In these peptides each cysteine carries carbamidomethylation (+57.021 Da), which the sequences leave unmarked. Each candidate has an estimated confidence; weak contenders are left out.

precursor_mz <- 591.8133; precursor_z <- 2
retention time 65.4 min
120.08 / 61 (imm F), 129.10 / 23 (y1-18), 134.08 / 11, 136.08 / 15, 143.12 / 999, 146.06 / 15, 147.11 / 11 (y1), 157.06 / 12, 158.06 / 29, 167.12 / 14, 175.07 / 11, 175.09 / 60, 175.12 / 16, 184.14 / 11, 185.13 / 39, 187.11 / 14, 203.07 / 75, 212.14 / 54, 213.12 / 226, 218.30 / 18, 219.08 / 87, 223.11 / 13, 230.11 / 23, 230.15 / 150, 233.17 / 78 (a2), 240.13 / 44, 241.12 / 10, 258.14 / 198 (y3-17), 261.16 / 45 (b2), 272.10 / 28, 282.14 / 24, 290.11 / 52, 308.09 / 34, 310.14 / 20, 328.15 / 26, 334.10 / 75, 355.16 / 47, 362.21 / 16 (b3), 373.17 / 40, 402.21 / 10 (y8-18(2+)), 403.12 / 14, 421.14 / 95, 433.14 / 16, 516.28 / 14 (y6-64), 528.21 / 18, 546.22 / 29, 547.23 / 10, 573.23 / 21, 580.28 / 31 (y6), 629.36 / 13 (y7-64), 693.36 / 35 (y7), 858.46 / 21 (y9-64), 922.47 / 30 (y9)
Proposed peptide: LFTQLAM[+15.9949]SGAK (0.95)
Molecular formula: C52H87N13O16S; Calculated monoisotopic mass: 1181.6114 Da; Precursor mass error: +0.5 ppm; Intensity explained: 19%; Organism: Homo sapiens

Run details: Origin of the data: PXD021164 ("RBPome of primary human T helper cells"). Sample source (organism): Homo sapiens. The study maps RNA-binding proteins (the RBPome) of primary T helper cells by UV crosslinking followed by oligo-dT RNA interactome capture and orthogonal organic phase separation. This human RNA interactome capture subset compares UV-crosslinked with non-crosslinked CD4+ T cell blasts cultured under TH0 conditions from separate donors, plus one induced regulatory T cell sample. Protease for the digest: trypsin. Instrument: Q Exactive HF (fragmentation by HCD).